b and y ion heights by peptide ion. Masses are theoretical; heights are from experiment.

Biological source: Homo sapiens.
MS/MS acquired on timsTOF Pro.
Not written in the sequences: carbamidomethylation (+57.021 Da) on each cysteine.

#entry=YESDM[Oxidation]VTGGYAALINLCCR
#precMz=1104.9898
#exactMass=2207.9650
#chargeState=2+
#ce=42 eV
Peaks
- (1487.67 240) <b14+>
- (1367.66 451) <y12+>
- (1190.47 413) <b11+>
- (1119.43 413) <b10+>
- (1090.55 413) <y9+>
- (1019.51 596) <y8+>
- (956.37 336) <b9+>
- (948.48 596) <y7+>
- (842.32 442) <b7+>
- (835.39 999) <y6+>
- (741.28 509) <b6+>
- (722.31 615) <y5+>
- (608.26 528) <y4+>
- (495.18 413) <y3+>
- (335.15 720) <y2+>
$$$$

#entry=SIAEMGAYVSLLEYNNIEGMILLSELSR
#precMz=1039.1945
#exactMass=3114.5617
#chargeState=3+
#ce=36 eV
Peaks
- (1364.68 360) <b13+>
- (1247.67 426) <y11+>
- (1235.63 206) <b12+>
- (1118.62 220) <y10+>
- (997.52 639) <y17++>
- (930.56 186) <y8+>
- (922.43 999) <b9+>
- (823.37 526) <b8+>
- (704.39 599) <y6+>
- (660.30 386) <b7+>
- (591.31 759) <y5+>
- (504.28 526) <y4+>
- (401.20 406) <b4+>
$$$$

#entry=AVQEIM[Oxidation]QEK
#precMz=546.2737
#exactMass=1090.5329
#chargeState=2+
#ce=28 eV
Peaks
- (1020.50 79) <y8+>
- (945.43 217) <b8+>
- (921.43 584) <y7+>
- (816.39 133) <b7+>
- (793.38 999) <y6+>
- (688.33 234) <b6+>
- (664.33 387) <y5+>
- (551.25 474) <y4+>
- (541.30 231) <b5+>
- (428.21 220) <b4+>
- (404.21 254) <y3+>
- (299.17 319) <b3+>
$$$$

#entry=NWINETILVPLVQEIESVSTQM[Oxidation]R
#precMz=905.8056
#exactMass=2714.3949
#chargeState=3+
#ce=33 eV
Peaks
- (1195.56 438) <y10+>
- (1094.58 419) <y19++>
- (1083.58 483) <b9+>
- (1066.52 271) <y9+>
- (1030.06 187) <y18++>
- (871.43 445) <b7+>
- (824.39 554) <y7+>
- (816.92 593) <y14++>
- (737.36 400) <y6+>
- (662.31 793) <y11++>
- (657.30 999) <b5+>
- (638.29 251) <y5+>
- (414.21 58) <b3+>
- (322.15 780) <y2+>
- (301.13 58) <b2+>
$$$$

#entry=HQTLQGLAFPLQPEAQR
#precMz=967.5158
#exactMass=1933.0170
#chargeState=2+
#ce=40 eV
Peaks
- (1156.61 389) <y10+>
- (1085.57 284) <y9+>
- (996.53 131) <b9+>
- (938.51 284) <y8+>
- (849.46 284) <b8+>
- (778.42 252) <b7+>
- (728.37 279) <y6+>
- (608.32 389) <b5+>
- (600.31 431) <y5+>
- (480.26 647) <b4+>
- (367.17 289) <b3+>
- (266.12 999) <b2+>
$$$$

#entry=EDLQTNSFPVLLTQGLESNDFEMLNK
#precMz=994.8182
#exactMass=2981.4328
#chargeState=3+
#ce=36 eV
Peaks
- (1226.54 206) <y10+>
- (1198.59 679) <y21++>
- (1131.53 709) <b10+>
- (1097.49 496) <y9+>
- (1032.46 343) <b9+>
- (1024.52 999) <y18++>
- (1010.46 557) <y8+>
- (935.41 397) <b8+>
- (896.42 297) <y7+>
- (813.38 595) <y14++>
- (781.39 511) <y6+>
- (634.32 465) <y5+>
- (587.27 961) <b5+>
- (505.28 541) <y4+>
- (374.24 359) <y3+>
$$$$

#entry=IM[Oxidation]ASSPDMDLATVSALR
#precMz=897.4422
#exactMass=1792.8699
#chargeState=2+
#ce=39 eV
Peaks
- (1288.66 439) <y12+>
- (1191.60 280) <y11+>
- (1076.58 299) <y10+>
- (945.54 369) <y9+>
- (849.35 604) <b8+>
- (830.51 121) <y8+>
- (717.43 636) <y7+>
- (646.39 223) <y6+>
- (545.34 509) <y5+>
- (506.23 725) <b5+>
- (446.27 929) <y4+>
- (419.20 573) <b4+>
- (359.24 57) <y3+>
- (332.16 999) <b3+>
- (288.20 325) <y2+>
- (261.13 763) <b2+>
$$$$

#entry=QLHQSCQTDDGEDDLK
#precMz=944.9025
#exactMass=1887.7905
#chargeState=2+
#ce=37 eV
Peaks
- (1098.46 999) <b9+>
- (1007.42 897) <y9+>
- (906.37 806) <y8+>
- (676.31 999) <y6+>
- (379.21 659) <b3+>
- (375.22 681) <y3+>
$$$$

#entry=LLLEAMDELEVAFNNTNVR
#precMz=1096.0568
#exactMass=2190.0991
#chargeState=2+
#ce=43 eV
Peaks
- (1256.64 381) <b11+>
- (1163.58 102) <y10+>
- (1034.54 550) <y9+>
- (1028.53 186) <b9+>
- (935.47 474) <y8+>
- (915.45 567) <b8+>
- (864.43 398) <y7+>
- (717.36 999) <y6+>
- (671.38 457) <b6+>
- (603.32 931) <y5+>
- (489.28 669) <y4+>
- (274.19 76) <y2+>
$$$$

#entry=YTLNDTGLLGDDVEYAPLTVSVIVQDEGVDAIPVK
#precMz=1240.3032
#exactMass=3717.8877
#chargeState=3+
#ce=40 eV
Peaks
- (1170.60 398) <y11+>
- (1163.56 763) <b11+>
- (1042.54 806) <y10+>
- (991.51 236) <b9+>
- (642.38 677) <y6+>
- (456.32 623) <y4+>
- (343.23 999) <y3+>
$$$$